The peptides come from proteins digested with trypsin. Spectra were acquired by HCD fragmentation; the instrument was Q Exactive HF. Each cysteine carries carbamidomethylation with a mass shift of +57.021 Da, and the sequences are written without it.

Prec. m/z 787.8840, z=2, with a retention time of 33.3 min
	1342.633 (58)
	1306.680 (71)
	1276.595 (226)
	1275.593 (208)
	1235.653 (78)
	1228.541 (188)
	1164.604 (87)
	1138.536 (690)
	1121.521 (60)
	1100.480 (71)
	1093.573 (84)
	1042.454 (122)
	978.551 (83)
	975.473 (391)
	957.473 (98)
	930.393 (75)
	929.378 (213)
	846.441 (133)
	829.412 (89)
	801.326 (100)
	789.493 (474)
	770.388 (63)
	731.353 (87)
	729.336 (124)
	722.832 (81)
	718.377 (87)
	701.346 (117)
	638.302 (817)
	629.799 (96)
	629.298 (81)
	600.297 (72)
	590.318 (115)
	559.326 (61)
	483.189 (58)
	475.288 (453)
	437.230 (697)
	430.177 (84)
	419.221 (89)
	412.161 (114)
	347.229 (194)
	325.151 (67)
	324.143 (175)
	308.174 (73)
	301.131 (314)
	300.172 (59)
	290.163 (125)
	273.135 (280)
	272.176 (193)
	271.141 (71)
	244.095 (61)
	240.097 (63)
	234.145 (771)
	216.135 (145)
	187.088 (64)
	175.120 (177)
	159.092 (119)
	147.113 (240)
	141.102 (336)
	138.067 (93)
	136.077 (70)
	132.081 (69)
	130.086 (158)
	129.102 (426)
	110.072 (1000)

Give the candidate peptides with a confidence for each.
LWHYEQQDGALSK
Reliability: 0.99

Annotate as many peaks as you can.
110.072 = imm. H; 129.102 = y1-H2O+; 130.086 = y1-NH3+; 136.077 = imm. Y; 147.113 = y1+; 159.092 = imm. W; 216.135 = y2-H2O+; 234.145 = y2+; 244.095 = internal QD; 272.176 = a2+; 273.135 = internal HY-CO; 300.172 = b2+; 301.131 = internal HY; 324.143 = internal WH; 347.229 = y3+; 419.221 = b3-H2O+; 437.230 = b3+; 475.288 = y5+; 590.318 = y6+; 600.297 = b4+; 629.298 = y11-H2O++; 629.799 = y11-H2O++ isotope; 638.302 = y11++; 701.346 = y7-NH3+; 718.377 = y7+; 722.832 = y12-NH3++; 729.336 = b5+; 829.412 = y8-NH3+; 846.441 = y8+; 957.473 = y9-H2O+; 975.473 = y9+; 1100.480 = b8+; 1121.521 = y10-NH3+; 1138.536 = y10+; 1228.541 = b10+; 1275.593 = y11+; 1276.595 = y11+ isotope